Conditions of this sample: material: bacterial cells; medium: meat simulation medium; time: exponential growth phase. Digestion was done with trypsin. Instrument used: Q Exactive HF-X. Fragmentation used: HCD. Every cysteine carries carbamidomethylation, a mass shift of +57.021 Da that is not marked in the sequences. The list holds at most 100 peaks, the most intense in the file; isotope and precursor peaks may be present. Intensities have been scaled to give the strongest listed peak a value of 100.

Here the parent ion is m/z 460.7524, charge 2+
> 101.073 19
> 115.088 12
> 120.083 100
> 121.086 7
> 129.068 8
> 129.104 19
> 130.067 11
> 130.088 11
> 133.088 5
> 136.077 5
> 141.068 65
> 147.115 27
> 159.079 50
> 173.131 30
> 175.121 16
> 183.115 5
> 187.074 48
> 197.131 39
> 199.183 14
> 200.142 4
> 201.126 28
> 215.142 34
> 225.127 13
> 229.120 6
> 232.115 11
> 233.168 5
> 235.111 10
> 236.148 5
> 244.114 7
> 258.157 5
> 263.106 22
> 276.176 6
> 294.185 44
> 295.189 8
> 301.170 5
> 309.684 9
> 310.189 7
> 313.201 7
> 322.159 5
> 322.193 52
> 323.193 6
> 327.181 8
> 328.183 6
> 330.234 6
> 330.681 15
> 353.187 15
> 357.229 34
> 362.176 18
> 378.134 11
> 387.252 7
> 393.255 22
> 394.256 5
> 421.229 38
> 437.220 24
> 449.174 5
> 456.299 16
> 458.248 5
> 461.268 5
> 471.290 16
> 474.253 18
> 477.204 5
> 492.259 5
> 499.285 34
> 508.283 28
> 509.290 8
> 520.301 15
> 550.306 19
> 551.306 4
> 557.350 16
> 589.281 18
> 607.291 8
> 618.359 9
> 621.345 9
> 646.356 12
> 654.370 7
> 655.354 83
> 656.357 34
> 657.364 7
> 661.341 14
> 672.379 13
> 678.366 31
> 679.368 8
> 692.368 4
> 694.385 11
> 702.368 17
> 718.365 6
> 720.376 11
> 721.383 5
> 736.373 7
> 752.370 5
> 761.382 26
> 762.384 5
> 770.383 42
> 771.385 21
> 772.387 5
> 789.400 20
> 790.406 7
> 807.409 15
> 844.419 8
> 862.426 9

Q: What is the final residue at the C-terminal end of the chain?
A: Arginine, i.e. R.

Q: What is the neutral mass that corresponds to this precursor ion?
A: By the relation M = (m/z − 1.00728) × 2, M is 919.490 Da.

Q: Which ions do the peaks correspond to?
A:
m/z 120.083: imm(F)
m/z 322.193: y2
m/z 215.142: a2
m/z 678.366: y5
m/z 437.220: y3
m/z 101.073: imm(Q)
m/z 550.306: y4
m/z 175.121: y1
m/z 330.681: y5-18^2+
m/z 353.187: b3-18
m/z 661.341: y5-17
m/z 225.127: b2-18
m/z 679.368: y5 isotope
m/z 121.086: imm(F) isotope
m/z 323.193: y2 isotope
m/z 551.306: y4 isotope

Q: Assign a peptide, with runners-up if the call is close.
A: EIQLDFR
Estimated probability: 0.95
Probable second peptide in the scan: RVGWFDTVVM(ox)R (3+, m/z 461.25): b3 313.201, y2 322.159, y3 421.229, b4 499.285, y4 520.301, y5 621.345, b5 646.356, y6 736.373, b6 761.382